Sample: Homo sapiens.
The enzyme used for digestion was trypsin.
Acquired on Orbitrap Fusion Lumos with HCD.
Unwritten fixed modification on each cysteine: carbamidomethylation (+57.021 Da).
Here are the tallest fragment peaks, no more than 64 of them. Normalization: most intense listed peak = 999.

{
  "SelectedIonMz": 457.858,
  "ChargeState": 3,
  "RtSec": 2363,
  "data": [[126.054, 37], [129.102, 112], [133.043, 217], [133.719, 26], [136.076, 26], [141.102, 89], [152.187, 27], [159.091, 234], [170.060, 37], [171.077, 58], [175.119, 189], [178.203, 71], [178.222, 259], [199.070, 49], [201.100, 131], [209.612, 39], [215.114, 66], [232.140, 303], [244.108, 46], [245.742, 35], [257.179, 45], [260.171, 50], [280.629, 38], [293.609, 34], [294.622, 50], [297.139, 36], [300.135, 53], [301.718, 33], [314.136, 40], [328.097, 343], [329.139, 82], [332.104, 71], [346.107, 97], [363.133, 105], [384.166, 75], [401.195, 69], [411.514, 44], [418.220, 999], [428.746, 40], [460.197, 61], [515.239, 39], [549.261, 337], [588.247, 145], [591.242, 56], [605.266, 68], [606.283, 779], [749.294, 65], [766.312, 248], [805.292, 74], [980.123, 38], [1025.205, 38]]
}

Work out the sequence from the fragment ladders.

Precursor record: m/z 457.858 | charge 3+ | neutral mass 1370.552 Da.

With water plus a proton (19.018) as the starting point, the y ladder from the C-terminus reads:
y1 175.119: +156.101 = R
y2 232.140: +57.021 = G
y3 418.220: +186.080 = W
y4 549.261: +131.041 = M
y5 606.283: +57.022 = G
y6 766.312: +160.029 = C(+57.02)
The last y ion falls 605.25 short of MH+, which corresponds to a stretch of undetermined residues

Putting the steps together: <605.25>CGMWGR. This is not a full sequence.

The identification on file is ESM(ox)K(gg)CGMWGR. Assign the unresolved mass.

- ESM(ox)K(gg): calculated 605.248, observed 605.25
Peptide mass: 1370.553 Da (calculated).

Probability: 0.99
Labelled peaks: {"418.220": "y3", "606.283": "y5", "549.261": "y4", "232.140": "y2", "766.312": "y6", "159.091": "imm(W)", "133.043": "imm(C(cam))", "175.119": "y1", "588.247": "b4-H2O", "201.100": "y3-NH3 2+", "346.107": "b3-H2O", "805.292": "b6-H2O", "401.195": "y3-NH3", "215.114": "y2-NH3", "460.197": "int K(gg)CG", "294.622": "b4-H2O 2+", "199.070": "b2-H2O", "244.108": "int WG", "209.612": "y3 2+"}